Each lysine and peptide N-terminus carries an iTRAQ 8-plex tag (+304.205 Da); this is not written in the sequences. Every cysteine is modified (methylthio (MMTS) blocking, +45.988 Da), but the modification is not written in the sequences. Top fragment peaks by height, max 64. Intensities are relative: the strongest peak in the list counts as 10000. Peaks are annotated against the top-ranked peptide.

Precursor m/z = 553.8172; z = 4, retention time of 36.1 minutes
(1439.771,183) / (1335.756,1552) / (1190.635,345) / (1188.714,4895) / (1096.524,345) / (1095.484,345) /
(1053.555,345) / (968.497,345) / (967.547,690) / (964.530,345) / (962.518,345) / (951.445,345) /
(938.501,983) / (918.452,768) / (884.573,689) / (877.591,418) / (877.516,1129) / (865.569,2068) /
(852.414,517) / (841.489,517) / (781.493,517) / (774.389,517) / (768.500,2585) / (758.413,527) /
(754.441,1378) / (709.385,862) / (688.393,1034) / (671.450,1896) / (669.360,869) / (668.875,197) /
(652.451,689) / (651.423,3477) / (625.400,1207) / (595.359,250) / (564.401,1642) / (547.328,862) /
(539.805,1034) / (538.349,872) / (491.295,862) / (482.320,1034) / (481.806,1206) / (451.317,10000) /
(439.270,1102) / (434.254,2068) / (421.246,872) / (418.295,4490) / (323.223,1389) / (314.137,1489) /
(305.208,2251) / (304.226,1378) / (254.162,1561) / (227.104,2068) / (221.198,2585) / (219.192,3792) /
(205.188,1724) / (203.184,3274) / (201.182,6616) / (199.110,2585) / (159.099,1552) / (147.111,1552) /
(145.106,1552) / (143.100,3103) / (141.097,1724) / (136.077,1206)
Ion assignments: {"y1": 451.317, "y2": 564.401, "y3": 651.423, "y5": 877.516, "y5^2+": 439.270, "b1": 418.295, "b3": 671.450, "b4": 768.500, "b5": 865.569, "b6^2+": 481.806, "b8": 1188.714, "b9": 1335.756}
Candidates:
  LPRPPPPEM(ox)PESLK: 99%
Modifications: oxidation on M9
Molecular formula: C86[13C]14H166N24[15N]2O27S
Calculated mass: 2211.2547 Da
Intensity explained: 36%
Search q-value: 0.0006
Protein: Solute carrier family 25 member 3 (SLC25A3, Q00325)
Position in protein: 342-355
Observed mass: 2211.240 Da

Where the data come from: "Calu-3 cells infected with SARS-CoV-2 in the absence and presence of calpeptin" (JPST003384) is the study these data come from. Derived from Homo sapiens. Sample details: strain: Calu-3; material: cells. The enzyme used for digestion was trypsin. Spectrometer: TripleTOF 5600.